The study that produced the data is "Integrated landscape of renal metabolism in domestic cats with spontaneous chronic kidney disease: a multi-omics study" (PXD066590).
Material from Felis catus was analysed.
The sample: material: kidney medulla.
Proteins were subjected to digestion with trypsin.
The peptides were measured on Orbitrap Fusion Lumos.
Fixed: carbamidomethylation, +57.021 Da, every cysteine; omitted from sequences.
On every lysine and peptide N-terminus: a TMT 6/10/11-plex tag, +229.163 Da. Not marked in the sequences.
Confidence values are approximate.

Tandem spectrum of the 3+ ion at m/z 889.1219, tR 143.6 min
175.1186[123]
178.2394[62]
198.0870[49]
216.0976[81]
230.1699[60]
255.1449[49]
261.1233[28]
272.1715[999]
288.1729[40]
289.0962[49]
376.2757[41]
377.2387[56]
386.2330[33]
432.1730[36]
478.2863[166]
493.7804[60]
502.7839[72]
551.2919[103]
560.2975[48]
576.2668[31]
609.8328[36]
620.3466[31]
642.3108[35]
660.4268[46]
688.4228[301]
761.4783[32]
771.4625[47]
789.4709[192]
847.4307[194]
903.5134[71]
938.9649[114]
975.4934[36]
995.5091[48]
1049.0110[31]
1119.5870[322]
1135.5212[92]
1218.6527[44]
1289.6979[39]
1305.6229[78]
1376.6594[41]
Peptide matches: {"FTPLTNTDVAAGLCQPYLSDPR": 0.99}
PTMs: only the fixed ones
Backbone bonds with an ion: 14 of 21
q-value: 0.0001
Protein's organism: Felis catus
Neutral mass: 2664.344 Da
Fragment assignments:
175.1186  y1
272.1715  y2
847.4307  y7
975.4934  y8
1135.5212  y9
1305.6229  y11
1376.6594  y12
377.2387  b1
478.2863  b2
688.4228  b4
789.4709  b5
903.5134  b6
1119.5870  b8
1218.6527  b9
1289.6979  b10
255.1449  y2-NH3
771.4625  b5-H2O
660.4268  a4
761.4783  a5
198.0870  internal TN-H2O
216.0976  internal TN
261.1233  internal PY
289.0962  internal CQ
432.1730  internal TNTD
576.2668  internal PYLSD
642.3108  internal PLTNTD
230.1699  tag ion